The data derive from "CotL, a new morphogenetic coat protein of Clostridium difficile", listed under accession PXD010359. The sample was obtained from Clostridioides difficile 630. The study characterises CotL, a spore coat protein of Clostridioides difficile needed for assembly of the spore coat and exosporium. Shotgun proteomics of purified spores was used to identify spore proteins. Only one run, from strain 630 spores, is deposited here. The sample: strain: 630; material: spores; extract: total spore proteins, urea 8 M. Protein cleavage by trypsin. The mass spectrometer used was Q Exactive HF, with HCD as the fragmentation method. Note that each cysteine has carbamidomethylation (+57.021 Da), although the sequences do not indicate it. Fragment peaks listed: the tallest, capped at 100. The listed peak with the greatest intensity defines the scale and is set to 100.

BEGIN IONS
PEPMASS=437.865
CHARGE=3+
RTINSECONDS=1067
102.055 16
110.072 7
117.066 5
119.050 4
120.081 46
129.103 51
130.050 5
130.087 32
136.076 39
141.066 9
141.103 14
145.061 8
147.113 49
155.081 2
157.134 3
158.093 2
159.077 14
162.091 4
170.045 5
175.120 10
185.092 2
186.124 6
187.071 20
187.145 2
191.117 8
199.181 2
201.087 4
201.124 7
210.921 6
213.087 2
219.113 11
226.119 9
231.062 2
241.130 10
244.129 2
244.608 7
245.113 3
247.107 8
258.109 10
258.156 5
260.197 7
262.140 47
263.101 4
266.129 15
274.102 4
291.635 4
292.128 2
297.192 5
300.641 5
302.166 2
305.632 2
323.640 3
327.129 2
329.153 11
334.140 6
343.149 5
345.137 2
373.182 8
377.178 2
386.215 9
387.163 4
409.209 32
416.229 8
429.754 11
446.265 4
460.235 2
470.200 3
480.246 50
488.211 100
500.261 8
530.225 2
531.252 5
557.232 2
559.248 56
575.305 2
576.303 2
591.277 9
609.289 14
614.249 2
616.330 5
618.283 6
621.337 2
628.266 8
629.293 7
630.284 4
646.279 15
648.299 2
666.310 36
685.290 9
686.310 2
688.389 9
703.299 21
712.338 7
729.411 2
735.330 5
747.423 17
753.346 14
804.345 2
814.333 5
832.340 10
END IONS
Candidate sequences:
1) TRDDASGEAFDK (very strong)
Molecular formula: C53H82N16O23; Monoisotopic mass: 1310.5739 Da; Explained intensity: 72%; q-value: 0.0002; Protein's organism: Clostridioides difficile
Fragment assignments: 147.113 [y1] | 262.140 [y2] | 409.209 [y3] | 480.246 [y4] | 609.289 [y5] | 666.310 [y6] | 753.346 [y7] | 377.178 [y7 2+] | 258.156 [b2] | 373.182 [b3] | 488.211 [b4] | 244.608 [b4 2+] | 559.248 [b5] | 646.279 [b6] | 323.640 [b6 2+] | 703.299 [b7] | 832.340 [b8] | 129.103 [y1-H2O] | 130.087 [y1-NH3] | 244.129 [y2-H2O] | 245.113 [y2-NH3] | 591.277 [y5-H2O] | 648.299 [y6-H2O] | 735.330 [y7-H2O] | 241.130 [b2-NH3] | 628.266 [b6-H2O] | 685.290 [b7-H2O] | 343.149 [b7-H2O 2+] | 814.333 [b8-H2O] | 531.252 [a5] | 618.283 [a6] | 804.345 [a8] | 117.066 [int(SG-CO)] | 141.066 [int(AS-H2O)] | 145.061 [int(SG)] | 159.077 [int(AS)] | 187.071 [int(DA)] | 191.117 [int(AF-CO)] | 201.087 [int(EA)] | 219.113 [int(AF)] | 231.062 [int(DD)] | 258.109 [int(GEA)] | 263.101 [int(FD)] | 274.102 [int(DAS)] | 334.140 [int(AFD)] | 387.163 [int(RDD)] | 102.055 [imm. E] | 120.081 [imm. F]